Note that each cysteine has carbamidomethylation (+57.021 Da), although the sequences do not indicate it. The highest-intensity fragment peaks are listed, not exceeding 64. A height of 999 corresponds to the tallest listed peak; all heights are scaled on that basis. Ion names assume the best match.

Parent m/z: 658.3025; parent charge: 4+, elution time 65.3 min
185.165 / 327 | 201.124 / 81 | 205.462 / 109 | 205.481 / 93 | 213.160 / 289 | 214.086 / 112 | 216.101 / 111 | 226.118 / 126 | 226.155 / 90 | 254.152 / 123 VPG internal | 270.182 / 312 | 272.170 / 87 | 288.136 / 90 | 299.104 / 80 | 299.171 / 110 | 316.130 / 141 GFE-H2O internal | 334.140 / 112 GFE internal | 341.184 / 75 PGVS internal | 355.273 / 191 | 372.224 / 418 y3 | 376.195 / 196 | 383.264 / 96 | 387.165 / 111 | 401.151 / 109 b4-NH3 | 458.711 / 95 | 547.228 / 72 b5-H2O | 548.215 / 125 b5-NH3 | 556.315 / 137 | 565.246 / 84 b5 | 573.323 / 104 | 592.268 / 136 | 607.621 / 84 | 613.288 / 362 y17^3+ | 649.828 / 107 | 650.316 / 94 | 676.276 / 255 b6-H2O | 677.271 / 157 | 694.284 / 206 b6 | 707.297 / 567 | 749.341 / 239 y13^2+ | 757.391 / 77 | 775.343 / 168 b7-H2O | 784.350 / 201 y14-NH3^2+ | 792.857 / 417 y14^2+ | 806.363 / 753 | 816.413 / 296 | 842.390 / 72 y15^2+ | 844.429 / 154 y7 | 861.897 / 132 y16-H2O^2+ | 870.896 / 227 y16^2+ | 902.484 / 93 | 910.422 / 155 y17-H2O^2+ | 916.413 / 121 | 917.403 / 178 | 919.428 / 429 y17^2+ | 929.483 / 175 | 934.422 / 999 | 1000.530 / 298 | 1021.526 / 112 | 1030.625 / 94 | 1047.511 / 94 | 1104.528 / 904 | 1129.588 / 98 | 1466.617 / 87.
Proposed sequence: QTMGFEVPGVSSEENGHSFHTPQK [90%]
PTMs: none | Elemental formula: C113H168N32O39S | Calculated monoisotopic mass: 2629.1867 Da | Mass error: -2.2 ppm | Matched intensity: 34% | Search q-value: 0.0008 | Source protein: HBS1-like protein (HBS1L, Q9Y450) | Taxon: Homo sapiens | Neutral mass: 2629.181 Da | Stretches of unproven order: Q1-F5, S12-H17, S18-T21, P22-K24

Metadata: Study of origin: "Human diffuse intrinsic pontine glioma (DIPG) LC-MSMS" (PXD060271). The sample was prepared from Homo sapiens. The sample: material: cells; extract: anti-Flag immunoprecipitation. The peptides come from proteins digested with trypsin. Instrument = Q Exactive HF; fragmentation = HCD.